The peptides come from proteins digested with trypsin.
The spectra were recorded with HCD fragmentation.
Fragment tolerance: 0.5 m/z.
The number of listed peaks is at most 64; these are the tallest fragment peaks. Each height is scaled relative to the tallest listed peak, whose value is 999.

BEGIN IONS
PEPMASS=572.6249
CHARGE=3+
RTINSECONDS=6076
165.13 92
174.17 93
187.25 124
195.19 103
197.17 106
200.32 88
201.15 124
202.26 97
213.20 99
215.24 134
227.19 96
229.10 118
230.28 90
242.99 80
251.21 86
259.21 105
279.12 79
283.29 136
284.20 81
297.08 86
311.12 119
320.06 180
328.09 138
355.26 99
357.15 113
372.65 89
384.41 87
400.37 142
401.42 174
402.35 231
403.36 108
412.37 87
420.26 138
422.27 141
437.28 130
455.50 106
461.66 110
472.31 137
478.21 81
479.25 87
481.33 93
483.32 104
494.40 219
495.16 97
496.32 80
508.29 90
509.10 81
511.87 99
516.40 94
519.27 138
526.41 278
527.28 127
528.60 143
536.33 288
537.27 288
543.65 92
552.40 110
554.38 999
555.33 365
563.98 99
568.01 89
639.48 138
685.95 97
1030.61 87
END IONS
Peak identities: y3 +HQA (355.26); y4 +G (412.37); y6 +IN (639.48); y9 +IDY (1030.61); b2 +IT (215.24); b8++ (400.37); y2-NH3 (201.15); b2-H2O (197.17); a2 (187.25); y5 or b5-H2O (526.41)
Call: ITTVQ[Deamidated]AAIDYINGHQA
Confidence: favoured
Other contenders: ITTVQAAIDYIN[Deamidated]GHQA (outside chance)
Precursor neutral mass: 1714.853 Da